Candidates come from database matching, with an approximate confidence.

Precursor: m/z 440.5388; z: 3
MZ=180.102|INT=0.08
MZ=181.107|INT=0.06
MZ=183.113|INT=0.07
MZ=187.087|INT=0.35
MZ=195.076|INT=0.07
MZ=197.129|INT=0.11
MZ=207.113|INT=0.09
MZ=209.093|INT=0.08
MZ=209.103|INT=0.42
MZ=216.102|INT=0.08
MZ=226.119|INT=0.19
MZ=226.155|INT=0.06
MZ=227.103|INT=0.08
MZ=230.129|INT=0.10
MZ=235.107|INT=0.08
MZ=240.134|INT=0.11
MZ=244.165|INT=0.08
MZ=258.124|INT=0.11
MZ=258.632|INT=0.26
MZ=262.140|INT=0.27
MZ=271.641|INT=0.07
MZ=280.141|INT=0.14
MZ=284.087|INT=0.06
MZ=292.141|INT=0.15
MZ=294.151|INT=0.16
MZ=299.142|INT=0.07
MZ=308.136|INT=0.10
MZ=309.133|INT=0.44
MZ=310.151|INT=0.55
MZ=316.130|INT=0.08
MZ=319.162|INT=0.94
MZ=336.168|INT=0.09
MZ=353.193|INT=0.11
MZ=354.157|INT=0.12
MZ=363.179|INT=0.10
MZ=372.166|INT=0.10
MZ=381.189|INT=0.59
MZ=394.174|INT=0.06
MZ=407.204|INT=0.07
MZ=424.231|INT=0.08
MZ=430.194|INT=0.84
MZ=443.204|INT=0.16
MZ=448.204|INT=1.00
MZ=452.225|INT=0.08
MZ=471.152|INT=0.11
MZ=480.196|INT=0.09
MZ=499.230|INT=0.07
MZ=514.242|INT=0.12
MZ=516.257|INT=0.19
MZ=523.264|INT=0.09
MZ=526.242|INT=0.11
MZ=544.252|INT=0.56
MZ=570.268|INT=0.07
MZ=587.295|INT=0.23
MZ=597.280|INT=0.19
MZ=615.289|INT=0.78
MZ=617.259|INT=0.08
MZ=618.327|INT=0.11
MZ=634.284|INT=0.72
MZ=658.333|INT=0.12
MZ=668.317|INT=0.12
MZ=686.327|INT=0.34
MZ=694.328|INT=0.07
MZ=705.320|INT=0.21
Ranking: {"TAHAYAAWEGDK": "99%"}
Modifications: none
Calculated monoisotopic mass: 1318.5942 Da
Share of listed intensity explained: 75%
Backbone bonds with an ion: 8 of 11
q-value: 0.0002
Species: Chlorobaculum tepidum
Measured neutral mass: 1318.595 Da
Order taken from the database: T1-H3, D11-K12
Peak labels:
262.140: y2
319.162: y3
448.204: y4
634.284: y5
705.320: y6
310.151: b3
381.189: b4
544.252: b5
615.289: b6
686.327: b7
430.194: y4-H2O
617.259: y5-NH3
309.133: y5-NH3^2
292.141: b3-H2O
363.179: b4-H2O
526.242: b5-H2O
597.280: b6-H2O
299.142: b6-H2O^2
668.317: b7-H2O
353.193: a4
516.257: a5
587.295: a6
658.333: a7
181.107: internal AH-CO
207.113: internal AY-CO
209.103: internal AH
230.129: internal AW-CO
235.107: internal AY
258.124: internal AW
280.141: internal AHA
316.130: internal WE
372.166: internal HAY
443.204: internal AHAY

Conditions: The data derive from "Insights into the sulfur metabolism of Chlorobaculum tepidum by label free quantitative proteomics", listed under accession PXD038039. Sample species: Chlorobaculum tepidum TLS. The peptides result from digestion with trypsin. The peptide ions were fragmented by HCD.